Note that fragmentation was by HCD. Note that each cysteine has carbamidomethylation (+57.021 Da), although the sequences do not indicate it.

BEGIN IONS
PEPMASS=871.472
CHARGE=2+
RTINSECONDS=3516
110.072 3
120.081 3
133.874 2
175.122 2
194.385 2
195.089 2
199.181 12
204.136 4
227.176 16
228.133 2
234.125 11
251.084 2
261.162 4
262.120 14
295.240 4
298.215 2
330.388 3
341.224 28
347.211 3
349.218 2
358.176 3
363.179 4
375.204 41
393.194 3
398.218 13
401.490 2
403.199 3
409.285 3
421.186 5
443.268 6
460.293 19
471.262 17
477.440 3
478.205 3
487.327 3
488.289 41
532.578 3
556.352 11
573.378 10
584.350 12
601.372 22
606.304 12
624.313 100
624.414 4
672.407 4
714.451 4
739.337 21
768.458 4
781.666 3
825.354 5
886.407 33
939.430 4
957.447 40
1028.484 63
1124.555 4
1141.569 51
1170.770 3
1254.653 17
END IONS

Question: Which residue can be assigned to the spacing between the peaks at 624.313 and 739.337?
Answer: It works out to 115.024, which fits aspartate (D) (residue mass 115.027).

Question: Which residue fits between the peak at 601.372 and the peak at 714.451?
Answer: Gap of 113.079 observed, consistent with residue mass 113.084 for leucine or isoleucine (L/I).

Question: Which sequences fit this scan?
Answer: LLNFLLAAFDPEGHGK
Est. probability: 0.99

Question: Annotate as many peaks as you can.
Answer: 110.072 imm. H | 120.081 imm. F | 195.089 int GH | 199.181 a2 | 204.136 y2 | 227.176 b2 | 228.133 int LN | 234.125 int NF-CO | 261.162 int FL | 262.120 int NF | 298.215 int LLA | 375.204 int LNF | 398.218 y4 | 421.186 int PEGH | 460.293 a4 | 471.262 b4-NH3 | 478.205 int PEGHG | 488.289 b4 | 573.378 a5 | 584.350 b5-NH3 | 601.372 b5 | 606.304 y6-H2O | 624.313 y6 | 714.451 b6 | 739.337 y7 | 886.407 y8 | 939.430 y9-H2O | 957.447 y9 | 1028.484 y10 | 1141.569 y11 | 1254.653 y12